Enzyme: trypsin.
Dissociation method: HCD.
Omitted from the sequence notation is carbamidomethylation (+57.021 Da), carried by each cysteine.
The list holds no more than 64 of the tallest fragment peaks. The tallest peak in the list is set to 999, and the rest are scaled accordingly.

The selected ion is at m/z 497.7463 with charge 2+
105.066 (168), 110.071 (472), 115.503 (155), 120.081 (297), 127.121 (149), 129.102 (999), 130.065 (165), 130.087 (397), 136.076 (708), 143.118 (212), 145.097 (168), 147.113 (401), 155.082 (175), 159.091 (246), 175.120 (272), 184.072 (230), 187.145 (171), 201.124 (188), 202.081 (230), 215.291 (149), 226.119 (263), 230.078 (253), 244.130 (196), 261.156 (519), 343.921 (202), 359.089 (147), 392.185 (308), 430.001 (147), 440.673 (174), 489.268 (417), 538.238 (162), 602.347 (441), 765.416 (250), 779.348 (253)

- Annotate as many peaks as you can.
  147.11	y1 +K
261.16	y2 +N
489.27	y4 +DI
602.35	y5 +I
765.42	y6 +Y
230.08	b2 +ND
129.10	y1-H2O
130.09	y1-NH3
244.13	y2-NH3
202.08	a2
392.19	DYI internal
136.08	Y immonium

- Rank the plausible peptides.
  NDYIDINK (confidence 0.99)

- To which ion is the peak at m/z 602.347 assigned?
  Peak m/z 602.347 -> y5: the last 5 residues (IDINK), charge 1+.